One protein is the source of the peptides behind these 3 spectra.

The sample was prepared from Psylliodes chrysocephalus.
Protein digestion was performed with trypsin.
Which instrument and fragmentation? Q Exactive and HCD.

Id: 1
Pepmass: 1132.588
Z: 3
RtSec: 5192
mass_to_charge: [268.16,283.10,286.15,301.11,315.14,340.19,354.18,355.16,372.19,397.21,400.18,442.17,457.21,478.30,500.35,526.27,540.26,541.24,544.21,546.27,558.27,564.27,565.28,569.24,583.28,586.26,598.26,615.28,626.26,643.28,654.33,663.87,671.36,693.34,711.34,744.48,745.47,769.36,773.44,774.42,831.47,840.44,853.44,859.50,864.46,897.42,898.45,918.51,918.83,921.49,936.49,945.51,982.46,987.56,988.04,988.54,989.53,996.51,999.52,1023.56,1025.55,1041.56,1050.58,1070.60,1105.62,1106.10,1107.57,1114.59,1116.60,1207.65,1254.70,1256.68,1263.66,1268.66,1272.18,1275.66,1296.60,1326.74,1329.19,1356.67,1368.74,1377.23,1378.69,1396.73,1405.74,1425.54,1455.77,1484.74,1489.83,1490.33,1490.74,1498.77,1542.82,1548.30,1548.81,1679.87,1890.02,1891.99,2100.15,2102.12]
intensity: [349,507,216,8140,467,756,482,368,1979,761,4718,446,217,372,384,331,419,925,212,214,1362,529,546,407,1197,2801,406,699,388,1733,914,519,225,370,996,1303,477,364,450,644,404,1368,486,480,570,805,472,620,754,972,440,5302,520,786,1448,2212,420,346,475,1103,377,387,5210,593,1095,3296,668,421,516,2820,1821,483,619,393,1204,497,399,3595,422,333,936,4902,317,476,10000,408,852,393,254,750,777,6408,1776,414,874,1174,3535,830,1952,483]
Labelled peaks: y4 = 500.35; y6 = 744.48; y7 = 859.50; y8 = 987.56; y9 = 1116.60; y11 = 1326.74; y11++ = 663.87; y12 = 1455.77; y13 = 1542.82; y14 = 1679.87; y14++ = 840.44; y16 = 1890.02; y16++ = 945.51; y18 = 2100.15; y18++ = 1050.58; y19++ = 1114.59; y20++ = 1207.65; y21++ = 1272.18; y23++ = 1377.23; y24++ = 1405.74; y25++ = 1498.77; y26++ = 1548.30; b3 = 301.11; b4 = 400.18; b5 = 586.26; b6 = 643.28; b9 = 982.46; b11 = 1296.60; y16-H2O++ = 936.49; y18-H2O++ = 1041.56; y19-H2O++ = 1105.62; y19-NH3++ = 1106.10; y21-NH3++ = 1263.66; y23-NH3++ = 1368.74; y24-H2O++ = 1396.73; b3-H2O = 283.10; b5-NH3 = 569.24; b6-NH3 = 626.26; a4 = 372.19; a5 = 558.27; a6 = 615.28; int(GPL) = 268.16; int(VW) = 286.15; int(WQ) = 315.14; int(PLE) = 340.19; int(GPLE) = 397.21; int(PLEW) = 526.27; int(EWQP) = 541.24; int(PIHSE) = 564.27; int(PLEWQ) = 654.33; y26++ isotope = 1548.81
Best hit: GDQVWGPLEWQPIPIHSEPLEQDMLLLVR
Est. probability: 99%

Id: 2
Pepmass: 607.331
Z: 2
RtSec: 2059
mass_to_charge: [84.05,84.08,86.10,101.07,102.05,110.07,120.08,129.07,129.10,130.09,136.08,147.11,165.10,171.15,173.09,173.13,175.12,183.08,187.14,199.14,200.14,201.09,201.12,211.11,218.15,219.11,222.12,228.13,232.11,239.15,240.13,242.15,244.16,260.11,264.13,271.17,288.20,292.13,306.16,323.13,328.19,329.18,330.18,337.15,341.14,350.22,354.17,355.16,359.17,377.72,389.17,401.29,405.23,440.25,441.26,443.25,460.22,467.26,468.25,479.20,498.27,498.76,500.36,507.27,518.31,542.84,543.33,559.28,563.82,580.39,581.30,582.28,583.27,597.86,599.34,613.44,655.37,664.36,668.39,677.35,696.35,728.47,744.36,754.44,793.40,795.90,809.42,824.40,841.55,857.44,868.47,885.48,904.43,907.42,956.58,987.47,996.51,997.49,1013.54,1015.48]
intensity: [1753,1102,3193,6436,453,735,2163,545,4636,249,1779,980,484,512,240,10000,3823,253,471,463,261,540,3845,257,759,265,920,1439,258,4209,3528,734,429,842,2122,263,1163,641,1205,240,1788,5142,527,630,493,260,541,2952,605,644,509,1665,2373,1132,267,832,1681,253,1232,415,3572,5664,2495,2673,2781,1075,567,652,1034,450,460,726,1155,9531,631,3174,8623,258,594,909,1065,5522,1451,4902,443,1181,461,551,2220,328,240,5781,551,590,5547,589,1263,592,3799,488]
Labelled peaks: y1 = 175.12; y2 = 306.16; y3 = 405.23; y4 = 518.31; y5 = 655.37; y5++ = 328.19; y6 = 754.44; y6++ = 377.72; y7 = 885.48; y7++ = 443.25; y8 = 1013.54; y8++ = 507.27; y9++ = 563.82; b2 = 201.12; b3 = 329.18; b4 = 460.22; b6 = 696.35; y8-NH3 = 996.51; y8-NH3++ = 498.76; a2 = 173.13; int(QM-CO) = 232.11; int(LQ) = 242.15; int(QM) = 260.11; int(VHI) = 350.22; int(QMV) = 359.17; imm(Q-NH3) = 84.05; imm(L/I) = 86.10; imm(Q) = 101.07; imm(H) = 110.07
Best hit: SLQMVHIVMR
Est. probability: 99%
Probably mixed in: QKDIDIVIIR (2+, m/z 606.87): y2 = 288.20; y3 = 401.29; y4 = 500.36; y5 = 613.44; y6 = 728.47; y7 = 841.55; y8 = 956.58

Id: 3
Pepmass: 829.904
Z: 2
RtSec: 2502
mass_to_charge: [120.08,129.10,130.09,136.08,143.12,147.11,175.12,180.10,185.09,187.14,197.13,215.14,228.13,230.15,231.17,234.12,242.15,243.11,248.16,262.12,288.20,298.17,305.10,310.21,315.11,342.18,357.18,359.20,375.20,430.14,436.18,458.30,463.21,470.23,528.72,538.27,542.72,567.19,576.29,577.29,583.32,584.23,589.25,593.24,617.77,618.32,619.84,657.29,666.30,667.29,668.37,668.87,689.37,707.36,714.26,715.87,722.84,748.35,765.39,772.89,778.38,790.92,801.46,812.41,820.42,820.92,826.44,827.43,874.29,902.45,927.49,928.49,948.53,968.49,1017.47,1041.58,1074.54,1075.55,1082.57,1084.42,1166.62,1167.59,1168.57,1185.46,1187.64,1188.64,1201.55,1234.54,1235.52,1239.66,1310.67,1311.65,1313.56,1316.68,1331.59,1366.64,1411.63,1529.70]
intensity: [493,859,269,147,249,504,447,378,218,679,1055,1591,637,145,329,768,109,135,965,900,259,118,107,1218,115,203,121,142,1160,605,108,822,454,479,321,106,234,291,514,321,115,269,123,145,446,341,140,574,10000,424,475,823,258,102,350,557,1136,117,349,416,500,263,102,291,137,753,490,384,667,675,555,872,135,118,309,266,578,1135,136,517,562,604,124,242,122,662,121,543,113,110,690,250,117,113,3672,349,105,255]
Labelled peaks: y1 = 147.11; y2 = 248.16; y4 = 458.30; y5 = 618.32; y6 = 765.39; y7 = 902.45; y8 = 1017.47; y9++ = 589.25; y10 = 1234.54; y10++ = 617.77; y11 = 1331.59; y11++ = 666.30; y12++ = 722.84; b2 = 215.14; y1-H2O = 129.10; y1-NH3 = 130.09; y2-H2O = 230.15; y11-H2O++ = 657.29; b2-H2O = 197.13; b3-H2O = 310.21; a2 = 187.14; int(PGC(cam)) = 315.11; int(PGC(cam)D) = 430.14; int(PGC(cam)DHF) = 714.26; imm(F) = 120.08
Best hit: LTIPGC(cam)DHFC(cam)PLTK
Est. probability: 99%

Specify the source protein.
Acid phosphatase (PSYICH_LOCUS10481, A0A9P0D4T7).

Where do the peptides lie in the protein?
SLQMVHIVMR (37-46), GDQVWGPLEWQPIPIHSEPLEQDMLLLVR (132-160), LTIPGCDHFCPLTK (342-355).

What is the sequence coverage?
Out of 387 residues, 53; that is 14%.